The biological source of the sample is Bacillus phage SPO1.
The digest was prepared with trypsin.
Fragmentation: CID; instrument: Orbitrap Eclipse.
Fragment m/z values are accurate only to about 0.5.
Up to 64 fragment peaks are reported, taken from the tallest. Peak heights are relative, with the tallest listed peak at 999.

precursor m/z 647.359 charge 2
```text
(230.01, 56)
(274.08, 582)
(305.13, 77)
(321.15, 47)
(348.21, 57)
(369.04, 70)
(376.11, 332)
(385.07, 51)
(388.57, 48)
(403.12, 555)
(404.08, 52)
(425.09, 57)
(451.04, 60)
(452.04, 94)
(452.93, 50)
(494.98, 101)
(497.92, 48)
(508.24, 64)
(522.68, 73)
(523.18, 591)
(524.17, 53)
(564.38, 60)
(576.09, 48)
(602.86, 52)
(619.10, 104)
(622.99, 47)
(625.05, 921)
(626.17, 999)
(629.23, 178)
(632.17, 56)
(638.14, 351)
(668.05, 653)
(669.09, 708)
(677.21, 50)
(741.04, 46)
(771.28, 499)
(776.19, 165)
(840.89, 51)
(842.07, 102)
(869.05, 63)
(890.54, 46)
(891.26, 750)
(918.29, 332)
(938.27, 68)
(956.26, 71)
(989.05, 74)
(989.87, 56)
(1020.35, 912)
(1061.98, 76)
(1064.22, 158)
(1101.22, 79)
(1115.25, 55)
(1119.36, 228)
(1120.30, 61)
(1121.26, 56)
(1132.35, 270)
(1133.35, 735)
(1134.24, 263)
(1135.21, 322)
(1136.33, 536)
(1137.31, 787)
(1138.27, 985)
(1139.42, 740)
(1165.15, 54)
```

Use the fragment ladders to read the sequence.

Neutral precursor mass: 1292.703 Da, from m/z 647.359 at charge 2+.

y ladder as read from the C-terminus, with water plus a proton (19.018) as the base:
y2 274.08: +255.06 = a gap, perhaps R + V
y3 403.12: +129.04 = E
y ion 771.28: +368.16 = an open gap
y ion 918.29: +147.01 = F
MH+ exceeds the last y ion by 375.42, corresponding to A with the terminal +304.21

b series, reading in from the N-terminus, initial value a proton (1.007):
b1 376.11: +375.10 = A with the terminal +304.21
b2 523.18: +147.07 = F
b4 677.21: +154.03 = a gap, perhaps G + P
b5 776.19: +98.98 = V
b6 891.26: +115.07 = D
b7 1020.35: +129.09 = E
b8 1119.36: +99.01 = V
Subtracting water and the last b ion from MH+: 156.34 = R

Sequence with mass gaps: [TMTpro]-AF[154.03 Da]VDEVR.

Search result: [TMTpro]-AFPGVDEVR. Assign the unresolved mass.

154.03 Da is PG, whose residues add up to 154.074.
Peptide mass: 1292.705 Da (calculated).

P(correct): 0.99
Ions assigned:
y2 274.08
y3 403.12
y7 771.28
y8 918.29
b1 376.11
b2 523.18
b4 677.21
b5 776.19
b6 891.26
b7 1020.35
b8 1119.36
y3-H2O 385.07
a1 348.21
prec-H2O++ 638.14
y3 M+1 404.08
b2 M+1 524.17
b8 M+1 1120.30